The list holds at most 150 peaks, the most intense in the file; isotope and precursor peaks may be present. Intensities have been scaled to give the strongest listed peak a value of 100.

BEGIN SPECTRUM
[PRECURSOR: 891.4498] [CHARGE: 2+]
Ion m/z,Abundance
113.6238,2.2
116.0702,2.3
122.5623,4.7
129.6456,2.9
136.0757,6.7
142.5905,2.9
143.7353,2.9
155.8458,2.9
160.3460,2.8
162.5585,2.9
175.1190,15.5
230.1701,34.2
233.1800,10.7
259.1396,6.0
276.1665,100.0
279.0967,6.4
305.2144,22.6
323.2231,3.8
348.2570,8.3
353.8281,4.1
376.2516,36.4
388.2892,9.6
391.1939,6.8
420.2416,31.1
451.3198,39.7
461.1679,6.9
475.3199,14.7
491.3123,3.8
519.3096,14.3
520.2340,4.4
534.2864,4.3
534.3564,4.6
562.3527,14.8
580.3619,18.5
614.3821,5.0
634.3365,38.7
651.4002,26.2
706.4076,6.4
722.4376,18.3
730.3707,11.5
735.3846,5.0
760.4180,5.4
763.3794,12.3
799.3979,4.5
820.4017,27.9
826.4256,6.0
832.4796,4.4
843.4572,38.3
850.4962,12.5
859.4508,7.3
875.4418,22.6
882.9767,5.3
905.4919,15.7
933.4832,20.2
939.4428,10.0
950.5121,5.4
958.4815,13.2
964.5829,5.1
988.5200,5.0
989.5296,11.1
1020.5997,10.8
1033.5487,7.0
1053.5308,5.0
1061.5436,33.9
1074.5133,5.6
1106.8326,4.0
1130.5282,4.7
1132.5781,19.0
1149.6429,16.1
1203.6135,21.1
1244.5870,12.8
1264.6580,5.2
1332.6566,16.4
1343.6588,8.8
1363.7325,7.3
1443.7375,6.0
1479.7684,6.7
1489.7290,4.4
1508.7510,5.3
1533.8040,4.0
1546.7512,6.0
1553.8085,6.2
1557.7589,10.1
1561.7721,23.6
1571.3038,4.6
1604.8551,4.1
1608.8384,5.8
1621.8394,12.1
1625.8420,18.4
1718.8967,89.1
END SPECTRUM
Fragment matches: 175.1190 y1 +R, 276.1665 y2 +T, 391.1939 y3 +D, 520.2340 y4 +E, 730.3707 y6 +PI, 843.4572 y7 +I, 958.4815 y8 +D, 376.2516 b1 +[+304.2071]-A, 475.3199 b2 +V, 562.3527 b3 +S, 939.4428 b6 +M[+15.9949]DD, 259.1396 y2-NH3, 826.4256 y7-NH3, 760.4180 b5-CH4SO, 875.4418 b6-CH4SO, 348.2570 a1, 534.3564 a3, 859.4508 p-CH4SO++, 305.2144 whole tag
Peptide matches:
1) [+304.2071]-AVSM[+15.9949]DDIPIEDTR | very strong, 99%
Mods: a TMTpro tag on the N-terminus and oxidation on M4; Chemical formula: C68[13C]7H125N17[15N]2O28S; Calculated mass: 1780.8838 Da; Precursor mass error: +0.7 ppm; Share of listed intensity explained: 29%; Bonds covered: 10 of 12; From protein: CapZ-interacting protein (Rcsd1, Q3UZA1); Location: 399-411; Protein's organism: Mus musculus; Measured neutral mass: 1780.885 Da

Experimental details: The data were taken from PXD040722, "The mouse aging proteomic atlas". The sample was taken from Mus musculus. Recorded for this sample: strain: C57BL/6J; genotype: wild type; mixed in run: ages 6, 15, 24 and 30 months. Proteolysis: trypsin. Instrument for these spectra: Orbitrap Fusion Lumos.